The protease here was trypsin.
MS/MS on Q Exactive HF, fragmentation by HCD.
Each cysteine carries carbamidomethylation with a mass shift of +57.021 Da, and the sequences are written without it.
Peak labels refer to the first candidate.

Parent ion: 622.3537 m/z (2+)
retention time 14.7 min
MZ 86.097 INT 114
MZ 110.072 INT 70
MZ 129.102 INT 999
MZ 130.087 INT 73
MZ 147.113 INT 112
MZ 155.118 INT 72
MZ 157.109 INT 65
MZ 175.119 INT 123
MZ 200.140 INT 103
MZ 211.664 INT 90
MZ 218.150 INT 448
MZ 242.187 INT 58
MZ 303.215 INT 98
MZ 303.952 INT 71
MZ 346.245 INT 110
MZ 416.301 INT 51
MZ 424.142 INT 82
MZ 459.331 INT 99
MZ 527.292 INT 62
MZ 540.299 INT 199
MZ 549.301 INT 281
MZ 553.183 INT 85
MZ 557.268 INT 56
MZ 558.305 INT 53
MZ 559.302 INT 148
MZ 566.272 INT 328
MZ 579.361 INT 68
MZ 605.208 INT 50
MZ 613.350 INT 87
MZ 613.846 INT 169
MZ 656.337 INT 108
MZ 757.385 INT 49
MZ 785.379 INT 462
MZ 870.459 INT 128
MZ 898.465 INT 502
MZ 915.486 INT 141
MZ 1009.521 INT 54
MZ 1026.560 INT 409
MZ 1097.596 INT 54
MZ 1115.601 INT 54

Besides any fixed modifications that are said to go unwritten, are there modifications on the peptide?
The answer is no.

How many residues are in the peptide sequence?
10 residues long.

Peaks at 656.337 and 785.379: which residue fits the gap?
The difference is 129.042, which corresponds to glutamate (E), residue mass 129.043.

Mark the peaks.
147.11 = y1 +K; 218.15 = y2 +A; 346.25 = y3 +K; 459.33 = y4 +I; 527.29 = b4; 656.34 = b5 +E; 785.38 = b6 +E; 898.47 = b7 +I; 1026.56 = b8 +K; 1097.60 = b9 +A; 549.30 = b9²⁺; 129.10 = y1-H2O; 130.09 = y1-NH3; 200.14 = y2-H2O; 540.30 = b9-H2O²⁺; 757.39 = a6; 613.35 = parent-H2O²⁺; 613.85 = parent-NH3²⁺; 242.19 = int IK; 86.10 = imm. L/I

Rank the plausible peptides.
RQLEEEIKAK (99%)

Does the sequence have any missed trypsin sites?
2 skipped, after R1 and K8.

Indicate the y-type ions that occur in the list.
y1, y2, y3 and y4.

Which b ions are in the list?
b4, b5, b6, b7, b8 and b9.